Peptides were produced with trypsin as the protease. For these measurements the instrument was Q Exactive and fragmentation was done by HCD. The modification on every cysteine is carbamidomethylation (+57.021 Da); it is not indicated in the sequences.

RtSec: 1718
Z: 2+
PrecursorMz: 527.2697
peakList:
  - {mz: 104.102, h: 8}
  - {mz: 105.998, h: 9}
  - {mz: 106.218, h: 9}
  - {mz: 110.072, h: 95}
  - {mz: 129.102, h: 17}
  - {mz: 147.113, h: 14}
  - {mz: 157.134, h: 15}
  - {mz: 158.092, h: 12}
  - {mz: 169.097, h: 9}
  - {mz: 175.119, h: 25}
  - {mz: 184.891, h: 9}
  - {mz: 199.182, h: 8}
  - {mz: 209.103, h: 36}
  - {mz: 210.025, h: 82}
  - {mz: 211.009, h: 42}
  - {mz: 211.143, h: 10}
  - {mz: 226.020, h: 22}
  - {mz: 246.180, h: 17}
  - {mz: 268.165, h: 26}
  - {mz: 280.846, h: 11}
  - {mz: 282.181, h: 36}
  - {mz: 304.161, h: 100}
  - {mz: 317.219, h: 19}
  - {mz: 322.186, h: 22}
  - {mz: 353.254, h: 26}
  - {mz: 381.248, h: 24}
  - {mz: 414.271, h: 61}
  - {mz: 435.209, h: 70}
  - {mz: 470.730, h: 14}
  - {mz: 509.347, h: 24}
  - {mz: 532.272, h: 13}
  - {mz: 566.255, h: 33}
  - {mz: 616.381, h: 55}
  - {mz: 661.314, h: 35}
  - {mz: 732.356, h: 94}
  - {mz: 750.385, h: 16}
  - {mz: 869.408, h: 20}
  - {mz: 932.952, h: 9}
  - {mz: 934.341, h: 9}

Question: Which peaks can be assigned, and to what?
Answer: 175.119 y_1 +R, 304.161 y_2 +E, 532.272 y_4 +LD, 661.314 y_5 +E, 732.356 y_6 +A, 869.408 y_7 +H, 435.209 y_7^2+, 470.730 y_8^2+ +A, 322.186 b_3 +LAH, 750.385 b_7, 158.092 y_1-NH3, 157.134 a_2, 209.103 internal-AH, 110.072 imm H

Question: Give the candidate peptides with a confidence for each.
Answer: LAHAELDER (prob. 0.99)

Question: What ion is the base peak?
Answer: That peak, m/z 304.161, is y_2: the last 2 residues (ER), charge 1+.